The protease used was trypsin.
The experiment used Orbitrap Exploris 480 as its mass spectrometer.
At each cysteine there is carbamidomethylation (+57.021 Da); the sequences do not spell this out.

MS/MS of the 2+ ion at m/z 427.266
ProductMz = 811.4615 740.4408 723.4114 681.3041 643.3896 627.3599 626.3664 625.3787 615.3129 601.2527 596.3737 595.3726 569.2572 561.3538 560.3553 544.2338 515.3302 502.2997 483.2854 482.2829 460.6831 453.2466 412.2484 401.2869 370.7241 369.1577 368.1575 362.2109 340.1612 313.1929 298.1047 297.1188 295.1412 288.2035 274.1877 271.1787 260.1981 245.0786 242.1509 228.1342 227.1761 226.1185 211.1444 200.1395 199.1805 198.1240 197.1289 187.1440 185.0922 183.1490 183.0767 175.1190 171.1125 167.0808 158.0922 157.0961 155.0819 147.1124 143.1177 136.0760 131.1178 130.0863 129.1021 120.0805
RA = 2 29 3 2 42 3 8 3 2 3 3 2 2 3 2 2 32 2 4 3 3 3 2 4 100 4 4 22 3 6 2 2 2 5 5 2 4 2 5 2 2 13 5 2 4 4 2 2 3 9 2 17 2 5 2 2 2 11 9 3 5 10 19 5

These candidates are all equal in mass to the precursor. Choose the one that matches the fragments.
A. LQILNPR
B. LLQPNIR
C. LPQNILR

It is C, LPQNILR. For the b and y ions, the match counts are 4 for A, 6 for B and 9 for C.

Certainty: near certain
Ion assignments:
158.0922 → y1-NH3
175.1190 → y1
183.1490 → a2
198.1240 → internal PQ-CO
199.1805 → internal IL-CO
200.1395 → internal NI-CO
211.1444 → b2
226.1185 → internal PQ
227.1761 → internal IL
228.1342 → internal NI
271.1787 → y2-NH3
288.2035 → y2
340.1612 → internal PQN
362.2109 → y6-NH3^2
370.7241 → y6^2
401.2869 → y3
453.2466 → b4
515.3302 → y4
626.3664 → y5-NH3
643.3896 → y5
723.4114 → y6-NH3
740.4408 → y6